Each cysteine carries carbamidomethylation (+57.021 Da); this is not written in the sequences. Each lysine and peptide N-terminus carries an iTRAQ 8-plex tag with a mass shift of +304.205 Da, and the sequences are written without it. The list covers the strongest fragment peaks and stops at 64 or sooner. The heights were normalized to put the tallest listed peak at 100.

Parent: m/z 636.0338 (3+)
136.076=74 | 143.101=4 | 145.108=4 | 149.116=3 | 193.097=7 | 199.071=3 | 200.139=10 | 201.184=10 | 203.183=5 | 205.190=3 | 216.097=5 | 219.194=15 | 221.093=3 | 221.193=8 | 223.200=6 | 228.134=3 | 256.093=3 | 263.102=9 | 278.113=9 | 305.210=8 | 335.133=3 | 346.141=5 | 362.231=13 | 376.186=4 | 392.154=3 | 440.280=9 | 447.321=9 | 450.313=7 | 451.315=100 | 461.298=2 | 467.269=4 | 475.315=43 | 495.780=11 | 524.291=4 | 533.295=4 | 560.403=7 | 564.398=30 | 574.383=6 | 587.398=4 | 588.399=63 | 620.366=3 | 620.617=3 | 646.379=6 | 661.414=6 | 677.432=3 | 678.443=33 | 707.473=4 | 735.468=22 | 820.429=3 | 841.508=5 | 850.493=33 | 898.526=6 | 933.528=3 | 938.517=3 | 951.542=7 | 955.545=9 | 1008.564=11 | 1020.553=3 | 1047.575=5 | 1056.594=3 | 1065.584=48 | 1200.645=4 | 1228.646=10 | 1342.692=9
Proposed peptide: GLLFDTGGYNIK - 0.99
Modified residues: only the fixed ones
Formula: C74[13C]14H140N20[15N]2O24
Precursor error: -1.3 ppm
Backbone bonds with an ion: 11 of 11
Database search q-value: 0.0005
Order taken from the database: none
Matched peaks: 451.315 = y1, 564.398 = y2, 678.443 = y3, 841.508 = y4, 898.526 = y5, 955.545 = y6, 1056.594 = y7, 362.231 = b1, 475.315 = b2, 588.399 = b3, 735.468 = b4, 850.493 = b5, 951.542 = b6, 1008.564 = b7, 1065.584 = b8, 1228.646 = b9, 1342.692 = b10, 661.414 = y3-NH3, 938.517 = y6-NH3, 933.528 = b6-H2O, 1047.575 = b8-H2O, 447.321 = a2, 560.403 = a3, 707.473 = a4, 1200.645 = a9, 193.097 = internal GY-CO, 200.139 = internal NI-CO, 216.097 = internal TGG, 221.093 = internal GY, 228.134 = internal NI, 263.102 = internal FD, 278.113 = internal YN, 335.133 = internal GYN, 376.186 = internal LFD, 392.154 = internal GGYN, 136.076 = imm Y, 305.210 = cleaved tag

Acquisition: Species of origin: Phaeodactylum tricornutum. Recorded for this sample: material: cells. Peptides were produced with trypsin as the protease. The measurements were made on LTQ Orbitrap Velos.